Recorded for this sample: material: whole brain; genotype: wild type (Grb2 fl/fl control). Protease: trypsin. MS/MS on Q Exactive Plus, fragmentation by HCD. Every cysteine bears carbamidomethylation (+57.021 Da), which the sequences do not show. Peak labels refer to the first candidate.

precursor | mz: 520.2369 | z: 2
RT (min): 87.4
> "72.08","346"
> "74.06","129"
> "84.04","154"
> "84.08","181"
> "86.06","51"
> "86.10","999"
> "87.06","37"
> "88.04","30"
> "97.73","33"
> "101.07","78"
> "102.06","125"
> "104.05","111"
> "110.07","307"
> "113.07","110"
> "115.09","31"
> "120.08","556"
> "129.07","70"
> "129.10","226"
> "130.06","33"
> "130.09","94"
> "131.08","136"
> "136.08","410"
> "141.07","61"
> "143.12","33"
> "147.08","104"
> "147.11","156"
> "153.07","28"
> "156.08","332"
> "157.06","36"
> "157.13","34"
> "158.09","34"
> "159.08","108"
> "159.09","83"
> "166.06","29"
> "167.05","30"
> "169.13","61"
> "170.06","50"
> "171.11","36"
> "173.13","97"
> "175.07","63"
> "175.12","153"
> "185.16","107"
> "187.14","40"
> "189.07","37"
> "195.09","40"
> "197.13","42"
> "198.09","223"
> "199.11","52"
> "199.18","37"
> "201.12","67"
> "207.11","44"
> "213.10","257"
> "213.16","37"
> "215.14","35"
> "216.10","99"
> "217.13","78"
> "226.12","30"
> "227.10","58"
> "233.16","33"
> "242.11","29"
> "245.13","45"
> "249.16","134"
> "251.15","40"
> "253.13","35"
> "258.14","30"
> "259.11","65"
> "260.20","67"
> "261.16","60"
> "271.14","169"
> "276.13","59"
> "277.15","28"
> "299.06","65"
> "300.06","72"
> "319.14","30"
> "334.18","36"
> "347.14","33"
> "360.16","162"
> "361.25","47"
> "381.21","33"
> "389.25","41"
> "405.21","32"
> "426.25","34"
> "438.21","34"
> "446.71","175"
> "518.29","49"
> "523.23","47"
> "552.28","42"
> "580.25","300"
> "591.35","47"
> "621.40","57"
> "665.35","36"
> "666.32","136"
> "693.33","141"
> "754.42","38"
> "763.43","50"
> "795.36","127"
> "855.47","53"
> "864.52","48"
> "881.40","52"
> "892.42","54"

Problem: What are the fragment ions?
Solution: y1 = 156.08, y2 = 213.10, y3 = 360.16, y4 = 523.23, y5 = 580.25, y6 = 693.33, y8 = 881.40, b2 = 159.08, b3 = 216.10, b4 = 347.14, y2-H2O = 195.09, b2-H2O = 141.07, b3-H2O = 198.09, a2 = 131.08, a4 = 319.14, internal-IG-CO = 143.12, internal-IG = 171.11, internal-GM = 189.07, internal-MI-CO = 217.13, internal-MI = 245.13, internal-IGY = 334.18, imm. T = 74.06, imm. L/I = 86.10, imm. M = 104.05, imm. H = 110.07, imm. F = 120.08, imm. Y = 136.08

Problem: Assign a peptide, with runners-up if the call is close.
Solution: GTGMIGYFGH (99%)

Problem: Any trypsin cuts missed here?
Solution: No, none.

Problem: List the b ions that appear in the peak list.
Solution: b2, b3 and b4.

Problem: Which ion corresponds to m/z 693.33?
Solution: Identity of m/z 693.33: y6 - the last 6 residues (IGYFGH), charge 1+.